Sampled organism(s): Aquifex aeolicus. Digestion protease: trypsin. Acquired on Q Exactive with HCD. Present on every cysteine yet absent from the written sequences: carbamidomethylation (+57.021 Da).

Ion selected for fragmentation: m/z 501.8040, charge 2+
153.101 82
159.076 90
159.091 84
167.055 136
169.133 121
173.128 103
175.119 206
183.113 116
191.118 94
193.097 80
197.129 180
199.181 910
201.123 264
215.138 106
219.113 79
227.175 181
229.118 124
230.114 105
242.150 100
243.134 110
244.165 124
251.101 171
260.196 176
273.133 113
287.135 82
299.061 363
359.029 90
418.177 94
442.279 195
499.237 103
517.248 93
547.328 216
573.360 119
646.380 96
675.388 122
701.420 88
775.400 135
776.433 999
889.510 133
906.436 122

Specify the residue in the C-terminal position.
K, that is, lysine.

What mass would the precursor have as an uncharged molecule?
The expression (m/z − 1.00728) × 2 evaluates to 1001.593 Da.

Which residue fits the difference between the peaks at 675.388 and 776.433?
The step is 101.045; threonine (T) has residue mass 101.048 and matches it.

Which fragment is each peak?
y2 at 260.196, y5 at 547.328, y6 at 675.388, y7 at 776.433, y8 at 889.510, b2 at 227.175, a2 at 199.181, int(TQG) at 287.135, int(TQGM) at 418.177

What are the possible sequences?
- LITQGMVLK: 99%

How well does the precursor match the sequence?
Calc. m/z 501.8044, error -0.9 ppm.

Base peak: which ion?
The ion y7 gives the peak at m/z 776.433; it corresponds to the last 7 residues (TQGMVLK), charge 1+.

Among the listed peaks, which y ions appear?
y2, y5, y6, y7 and y8.

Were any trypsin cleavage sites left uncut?
Missed sites: 0.